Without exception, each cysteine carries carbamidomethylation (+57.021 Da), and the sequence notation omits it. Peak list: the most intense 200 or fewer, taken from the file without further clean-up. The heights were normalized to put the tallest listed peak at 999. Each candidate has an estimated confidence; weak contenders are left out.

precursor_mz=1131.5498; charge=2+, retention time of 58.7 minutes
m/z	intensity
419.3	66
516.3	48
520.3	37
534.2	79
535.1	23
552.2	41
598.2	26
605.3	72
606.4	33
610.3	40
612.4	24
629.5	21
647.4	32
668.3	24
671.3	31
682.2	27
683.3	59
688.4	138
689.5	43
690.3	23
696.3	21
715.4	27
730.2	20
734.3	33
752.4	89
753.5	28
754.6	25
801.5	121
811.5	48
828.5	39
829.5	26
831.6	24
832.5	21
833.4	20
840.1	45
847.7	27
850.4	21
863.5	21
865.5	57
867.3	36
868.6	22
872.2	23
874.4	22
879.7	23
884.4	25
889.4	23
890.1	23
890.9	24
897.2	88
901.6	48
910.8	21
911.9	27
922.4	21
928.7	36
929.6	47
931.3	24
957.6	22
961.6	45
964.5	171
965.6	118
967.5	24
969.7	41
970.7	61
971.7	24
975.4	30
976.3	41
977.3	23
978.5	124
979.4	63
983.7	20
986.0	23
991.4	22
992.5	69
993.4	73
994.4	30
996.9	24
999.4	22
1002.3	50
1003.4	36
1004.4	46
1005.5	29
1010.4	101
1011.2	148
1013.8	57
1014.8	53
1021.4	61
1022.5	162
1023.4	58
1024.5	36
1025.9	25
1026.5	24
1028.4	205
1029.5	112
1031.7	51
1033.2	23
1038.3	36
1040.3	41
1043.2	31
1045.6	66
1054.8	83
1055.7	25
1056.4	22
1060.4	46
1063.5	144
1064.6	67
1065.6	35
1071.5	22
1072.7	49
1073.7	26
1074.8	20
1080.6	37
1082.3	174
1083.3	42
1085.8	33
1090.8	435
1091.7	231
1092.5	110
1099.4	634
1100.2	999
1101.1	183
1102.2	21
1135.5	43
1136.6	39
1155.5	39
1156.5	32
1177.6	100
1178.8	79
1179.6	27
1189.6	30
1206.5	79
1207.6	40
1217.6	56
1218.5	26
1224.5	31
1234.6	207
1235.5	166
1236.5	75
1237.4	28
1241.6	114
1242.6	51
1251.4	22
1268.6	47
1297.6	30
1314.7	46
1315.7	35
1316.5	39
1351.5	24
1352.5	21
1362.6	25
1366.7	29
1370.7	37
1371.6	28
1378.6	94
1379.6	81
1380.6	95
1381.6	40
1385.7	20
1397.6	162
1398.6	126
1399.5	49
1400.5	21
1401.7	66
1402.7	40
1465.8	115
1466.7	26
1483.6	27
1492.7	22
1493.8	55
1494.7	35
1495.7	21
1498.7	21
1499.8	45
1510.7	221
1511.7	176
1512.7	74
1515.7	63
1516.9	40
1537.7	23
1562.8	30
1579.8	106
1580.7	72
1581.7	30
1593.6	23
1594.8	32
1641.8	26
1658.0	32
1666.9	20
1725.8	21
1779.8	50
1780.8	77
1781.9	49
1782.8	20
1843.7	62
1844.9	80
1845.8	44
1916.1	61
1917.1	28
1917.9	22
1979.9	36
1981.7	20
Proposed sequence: LEYNYNSHNVYIM[+15.9949]ADK[+8.0142]QK[+8.0142]
Confidence in the match: 0.99
PTMs: oxidation on M13, a heavy SILAC label on K16 and a heavy SILAC label on K18
Matched intensity: 27%
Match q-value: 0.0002
Measured neutral mass: 2261.085 Da
Fragment assignments:
y3: 419.3
y4-H2O: 516.3
b4: 520.3
y5: 605.3
y5 M+1: 606.4
b5: 683.3
y6-H2O: 734.3
y6: 752.4
y6 M+1: 753.5
y7: 865.5
b7-NH3: 867.3
b7: 884.4
b8-NH3: 1004.4
b8-NH3 M+1: 1005.5
y16^2+ or y8-H2O: 1010.4
b8: 1021.4
y8: 1028.4
y8 M+1: 1029.5
b17^2+: 1054.8
b9: 1135.5
b10: 1234.6
b10 M+1: 1235.5
y10: 1241.6
y10 M+1: 1242.6
y11: 1378.6
y11 M+1: 1379.6
b11-NH3: 1380.6
b11-NH3 M+1: 1381.6
b11: 1397.6
b11 M+1: 1398.6
y12: 1465.8
y12 M+1: 1466.7
b12-H2O: 1492.7
b12: 1510.7
b12 M+1: 1511.7
y13: 1579.8
y13 M+1: 1580.7
y14-NH3: 1725.8
b15: 1843.7
b15 M+1: 1844.9
b16: 1979.9

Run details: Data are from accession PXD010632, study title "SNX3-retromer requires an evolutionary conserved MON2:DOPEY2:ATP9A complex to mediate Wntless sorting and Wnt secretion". The sample analysed here came from Homo sapiens. Experimental condition: strain: RPE-1; material: cell lysate; extract: GFP nanotrap immunoprecipitation; silac channels: GFP (light), GFP-SNX3 (medium), GFP-SNX12 (heavy). Digestion: trypsin. Fragmentation was carried out by CID, with LTQ Orbitrap Velos as the instrument. MS2 resolution: low (0.5 m/z tolerance).